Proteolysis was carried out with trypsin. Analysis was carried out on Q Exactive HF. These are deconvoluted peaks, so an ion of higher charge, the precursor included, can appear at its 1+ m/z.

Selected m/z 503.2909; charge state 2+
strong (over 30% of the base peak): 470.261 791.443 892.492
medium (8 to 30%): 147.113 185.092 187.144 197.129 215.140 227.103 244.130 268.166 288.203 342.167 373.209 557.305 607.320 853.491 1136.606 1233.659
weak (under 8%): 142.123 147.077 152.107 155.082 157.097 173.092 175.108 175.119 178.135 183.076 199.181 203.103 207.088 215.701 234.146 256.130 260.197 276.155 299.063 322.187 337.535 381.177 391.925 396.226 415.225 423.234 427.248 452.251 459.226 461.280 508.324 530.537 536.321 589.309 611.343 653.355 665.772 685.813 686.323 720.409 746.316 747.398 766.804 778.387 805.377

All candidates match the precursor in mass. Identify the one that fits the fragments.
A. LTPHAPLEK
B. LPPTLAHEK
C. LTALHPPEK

The answer is C. How many b and y ions match? 6 for A, 3 for B and 11 for C.

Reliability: firm, 99%
Peak annotations: y4 (470.261); y8 (892.492); y7 (791.443); y5 (607.320); a2 (187.144); y1 (147.113); b2 (215.140); y3 (373.209); b2-H2O (197.129); b3-H2O (268.166); internal PE (227.103); b5 (536.321); y6 (720.409); internal TA (173.092); y5-H2O (589.309); internal TA-H2O (155.082); internal TALH (423.234); a5 (508.324); internal ALH (322.187); y7 2+ (396.226); y2 (276.155); y4-H2O (452.251)